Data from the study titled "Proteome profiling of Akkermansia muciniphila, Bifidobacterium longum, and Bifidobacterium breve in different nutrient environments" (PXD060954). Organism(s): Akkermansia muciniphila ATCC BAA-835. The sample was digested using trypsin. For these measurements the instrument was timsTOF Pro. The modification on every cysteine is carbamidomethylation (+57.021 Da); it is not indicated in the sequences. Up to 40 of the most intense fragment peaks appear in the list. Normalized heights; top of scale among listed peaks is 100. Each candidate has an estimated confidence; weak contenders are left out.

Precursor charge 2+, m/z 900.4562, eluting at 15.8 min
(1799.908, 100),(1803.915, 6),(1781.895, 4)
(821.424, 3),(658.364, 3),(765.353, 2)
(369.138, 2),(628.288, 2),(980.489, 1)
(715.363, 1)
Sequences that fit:
  IQEQEHTLYPAMIAR [90%]
Explained intensity: 9% | Backbone bonds with an ion: 5 of 14 | From protein: Phosphoribosylglycinamide formyltransferase (purN, B2URM1) | Observed mass: 1798.898 Da
Fragment matches: b5 (628.288), y6 (658.364), y12^2+ (715.363), b6 (765.353), y7 (821.424)